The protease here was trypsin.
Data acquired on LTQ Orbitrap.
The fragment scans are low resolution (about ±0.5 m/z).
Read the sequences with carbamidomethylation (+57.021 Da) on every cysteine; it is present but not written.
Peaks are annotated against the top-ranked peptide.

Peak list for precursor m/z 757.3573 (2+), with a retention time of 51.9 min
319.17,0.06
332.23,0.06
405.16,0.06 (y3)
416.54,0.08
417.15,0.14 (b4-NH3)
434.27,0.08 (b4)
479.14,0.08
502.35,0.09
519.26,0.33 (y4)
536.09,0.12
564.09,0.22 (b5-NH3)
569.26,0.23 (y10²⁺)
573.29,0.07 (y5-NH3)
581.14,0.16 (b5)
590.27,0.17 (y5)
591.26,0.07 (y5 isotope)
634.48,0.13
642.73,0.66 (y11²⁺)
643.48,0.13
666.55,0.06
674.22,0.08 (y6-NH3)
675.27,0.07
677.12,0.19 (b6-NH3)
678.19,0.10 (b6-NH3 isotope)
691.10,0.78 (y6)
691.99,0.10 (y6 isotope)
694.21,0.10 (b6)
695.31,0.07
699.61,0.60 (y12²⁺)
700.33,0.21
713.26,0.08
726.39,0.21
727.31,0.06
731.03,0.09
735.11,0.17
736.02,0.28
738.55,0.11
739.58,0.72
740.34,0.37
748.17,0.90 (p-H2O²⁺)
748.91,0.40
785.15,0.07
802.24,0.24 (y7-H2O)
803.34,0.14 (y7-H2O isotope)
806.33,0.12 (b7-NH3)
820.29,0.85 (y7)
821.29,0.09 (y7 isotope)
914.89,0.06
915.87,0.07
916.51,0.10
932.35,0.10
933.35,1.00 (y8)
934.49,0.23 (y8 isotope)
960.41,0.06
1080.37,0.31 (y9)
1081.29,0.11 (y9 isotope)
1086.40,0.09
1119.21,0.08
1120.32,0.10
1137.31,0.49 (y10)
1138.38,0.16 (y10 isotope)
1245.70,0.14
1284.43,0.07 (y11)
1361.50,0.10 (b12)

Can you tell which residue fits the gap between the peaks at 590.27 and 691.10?
The gap equals 100.83 and corresponds to threonine (T), which has a residue mass of 101.05.

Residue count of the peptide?
Its length is 13 residues.

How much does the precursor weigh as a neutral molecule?
A neutral mass of 1512.700 Da follows from (m/z − 1.00728) × 2.

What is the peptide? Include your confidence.
DNFGFIETANHDK[Label:13C(6)]
Conf.: very strong, 99%
Alternative assignments: nothing close

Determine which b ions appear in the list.
b4, b5, b6 and b12.

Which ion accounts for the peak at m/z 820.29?
It is y7 at m/z 820.29: the last 7 residues (ETANHDK), charge 1+.